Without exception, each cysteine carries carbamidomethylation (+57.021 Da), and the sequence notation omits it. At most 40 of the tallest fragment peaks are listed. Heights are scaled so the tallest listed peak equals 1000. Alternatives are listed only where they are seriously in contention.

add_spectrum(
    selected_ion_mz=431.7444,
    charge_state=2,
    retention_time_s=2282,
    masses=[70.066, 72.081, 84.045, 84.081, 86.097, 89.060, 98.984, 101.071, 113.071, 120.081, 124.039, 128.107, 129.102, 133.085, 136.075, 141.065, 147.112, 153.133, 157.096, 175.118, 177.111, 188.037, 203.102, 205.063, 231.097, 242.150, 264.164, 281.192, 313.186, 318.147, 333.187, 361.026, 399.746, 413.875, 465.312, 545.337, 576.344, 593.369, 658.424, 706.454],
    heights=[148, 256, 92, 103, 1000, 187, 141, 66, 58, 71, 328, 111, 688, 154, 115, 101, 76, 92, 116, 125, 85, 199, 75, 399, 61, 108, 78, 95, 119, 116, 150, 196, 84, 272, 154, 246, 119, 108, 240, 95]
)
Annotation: imm(L/I) (86.097), b2 (205.063), imm(V) (72.081), y5 (545.337), y6 (658.424), y3 (333.187), y1 (175.118), b3 (318.147), b2-CH4SO (141.065), prec-CH4SO^2 (399.746), y5-H2O^2 (264.164)
Proposed peptides:
1. GM[+15.9949]LLVTGR, 98%
Modified residues: oxidation on M2
Theoretical neutral mass: 861.4742 Da
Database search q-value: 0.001
Protein's organism: Mus musculus
Residues the ladder does not order: G1-M2, L4-V5, T6-G7

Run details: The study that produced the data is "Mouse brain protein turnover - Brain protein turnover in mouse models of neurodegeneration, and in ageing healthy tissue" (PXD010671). Organism(s): Mus musculus. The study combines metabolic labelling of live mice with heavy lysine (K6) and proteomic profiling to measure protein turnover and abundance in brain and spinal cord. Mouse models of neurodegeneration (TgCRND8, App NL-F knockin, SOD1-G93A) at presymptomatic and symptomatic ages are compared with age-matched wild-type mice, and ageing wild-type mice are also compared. Experimental condition: medium: heavy lysine (13C6-lysine) diet. The protein sample was treated with trypsin for digestion. The instrument was Q Exactive, and the fragmentation method was HCD.